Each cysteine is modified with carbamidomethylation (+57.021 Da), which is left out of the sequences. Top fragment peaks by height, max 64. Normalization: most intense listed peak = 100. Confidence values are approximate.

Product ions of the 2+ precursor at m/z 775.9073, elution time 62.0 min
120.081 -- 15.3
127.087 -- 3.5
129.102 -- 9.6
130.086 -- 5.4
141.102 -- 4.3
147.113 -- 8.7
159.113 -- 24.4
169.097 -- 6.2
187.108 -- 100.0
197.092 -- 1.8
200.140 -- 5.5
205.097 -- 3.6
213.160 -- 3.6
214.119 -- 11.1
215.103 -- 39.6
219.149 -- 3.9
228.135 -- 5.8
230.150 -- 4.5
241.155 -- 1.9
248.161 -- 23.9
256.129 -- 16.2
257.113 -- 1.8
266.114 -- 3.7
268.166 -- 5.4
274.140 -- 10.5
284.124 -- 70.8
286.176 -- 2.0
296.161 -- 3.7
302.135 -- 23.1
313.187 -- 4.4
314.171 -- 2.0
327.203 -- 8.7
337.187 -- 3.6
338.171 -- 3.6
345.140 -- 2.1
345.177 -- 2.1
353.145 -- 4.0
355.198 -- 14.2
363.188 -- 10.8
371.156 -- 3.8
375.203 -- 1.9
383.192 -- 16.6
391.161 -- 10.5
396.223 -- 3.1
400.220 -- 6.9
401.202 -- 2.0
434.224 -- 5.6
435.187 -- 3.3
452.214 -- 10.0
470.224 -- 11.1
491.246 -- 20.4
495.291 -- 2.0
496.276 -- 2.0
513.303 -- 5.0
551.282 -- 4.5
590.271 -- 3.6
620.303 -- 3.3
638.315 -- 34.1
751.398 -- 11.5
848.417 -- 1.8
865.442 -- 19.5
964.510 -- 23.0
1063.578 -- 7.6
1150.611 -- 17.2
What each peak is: 147.11 -> y1 +K; 248.16 -> y2 +T; 363.19 -> y3 +D; 434.22 -> y4 +A; 491.25 -> y5 +G; 638.32 -> y6 +F; 751.40 -> y7 +I; 865.44 -> y8 +N; 964.51 -> y9 +V; 1063.58 -> y10 +V; 1150.61 -> y11 +S; 215.10 -> b2 +DV; 302.14 -> b3 +S; 401.20 -> b4 +V; 129.10 -> y1-18; 130.09 -> y1-17; 230.15 -> y2-18; 345.18 -> y3-18; 620.30 -> y6-18; 848.42 -> y8-17; 197.09 -> b2-18; 284.12 -> b3-18; 383.19 -> b4-18; 470.22 -> b5-18; 187.11 -> a2; 274.14 -> a3; 200.14 -> int. NI-28; 205.10 -> int. FG; 214.12 -> int. VN; 228.14 -> int. NI; 268.17 -> int. VSV-18; 286.18 -> int. VSV; 313.19 -> int. VVN; 327.20 -> int. VNI; 345.14 -> int. GADT; 375.20 -> int. NIF; 391.16 -> int. FGAD; 400.22 -> int. SVVN; 120.08 -> immonium F
ID: DVSVSVVNIFGADTK, 99%
Mods: none
Calculated monoisotopic mass: 1549.7988 Da
Mass error: +0.8 ppm
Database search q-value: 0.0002
From protein: Mucin-13 (Muc13, P19467)
Protein positions: 346-360
Organism: Mus musculus
Measured neutral mass: 1549.800 Da
Order not fixed by the main ion series: D1-V2

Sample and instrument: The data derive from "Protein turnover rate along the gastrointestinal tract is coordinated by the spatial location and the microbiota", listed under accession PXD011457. The sample material stems from Mus musculus. Sample details: treatment: germ-free. The digesting enzyme was trypsin. Fragmentation technique: HCD.